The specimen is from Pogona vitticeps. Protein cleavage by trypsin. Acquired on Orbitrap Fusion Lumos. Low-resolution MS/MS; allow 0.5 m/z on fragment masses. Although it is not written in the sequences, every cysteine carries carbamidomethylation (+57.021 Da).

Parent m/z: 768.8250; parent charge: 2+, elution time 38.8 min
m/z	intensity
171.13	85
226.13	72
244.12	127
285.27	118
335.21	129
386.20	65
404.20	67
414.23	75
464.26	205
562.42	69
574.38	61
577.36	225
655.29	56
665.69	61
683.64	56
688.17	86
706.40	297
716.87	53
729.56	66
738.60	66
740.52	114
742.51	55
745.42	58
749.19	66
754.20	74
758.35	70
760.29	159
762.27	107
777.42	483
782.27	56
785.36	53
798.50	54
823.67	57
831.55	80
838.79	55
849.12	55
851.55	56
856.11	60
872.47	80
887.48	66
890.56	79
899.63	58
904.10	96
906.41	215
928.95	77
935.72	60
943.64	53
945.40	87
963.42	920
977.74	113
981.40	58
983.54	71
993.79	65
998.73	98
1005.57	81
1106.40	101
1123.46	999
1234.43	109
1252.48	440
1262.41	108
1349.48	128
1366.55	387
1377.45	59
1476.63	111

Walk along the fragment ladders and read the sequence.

The neutral mass calculated from the precursor m/z 768.8250 and charge 2+ is 1535.635 Da.

Stepping through the y ions from the C-terminus, beginning from water plus a proton (19.018):
y2 335.21: +316.19 = a gap that could be C(+57.02) + R
y3 464.26: +129.05 = E
y4 577.36: +113.10 = L/I
y5 706.40: +129.04 = E
y6 777.42: +71.02 = A
y7 906.41: +128.99 = E
y8 963.42: +57.01 = G
y9 1123.46: +160.04 = C(+57.02)
y10 1252.48: +129.02 = E
y11 1366.55: +114.07 = N
How far from the last y ion to MH+? 170.09 = a gap that could be A + V, or G + L/I

b ladder (N-terminus first), start = proton (1.007):
b2 171.13: +170.12 = a gap that could be A + V, or G + L/I
b3 285.27: +114.14 = N
b4 414.23: +128.96 = E
b5 574.38: +160.15 = C(+57.02)
b? 760.29: +185.91 = a gap that could be W, or A + D, or E + G, or S + V
b? 831.55: +71.26 = A

From these steps alone: <gap 170.12>NECGEAELE<gap 316.19>. Any L could be I.

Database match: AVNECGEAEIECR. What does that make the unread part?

Gap 170.12 -> AV (170.106)
Gap 316.19 -> C(cam)R (316.132)
Total: 1535.634 Da calculated, 1535.635 Da from the precursor.

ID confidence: 0.99
Peak labels: y(2) = 335.21, y(3) = 464.26, y(4) = 577.36, y(5) = 706.40, y(6) = 777.42, y(7) = 906.41, y(8) = 963.42, y(9) = 1123.46, y(9) 2+ = 562.42, y(10) = 1252.48, y(11) = 1366.55, b(2) = 171.13, b(3) = 285.27, b(4) = 414.23, b(5) = 574.38, b(7) = 760.29, b(8) = 831.55, y(8)-H2O = 945.40, y(9)-NH3 = 1106.40, y(10)-H2O = 1234.43, y(11)-NH3 = 1349.48, a(4) = 386.20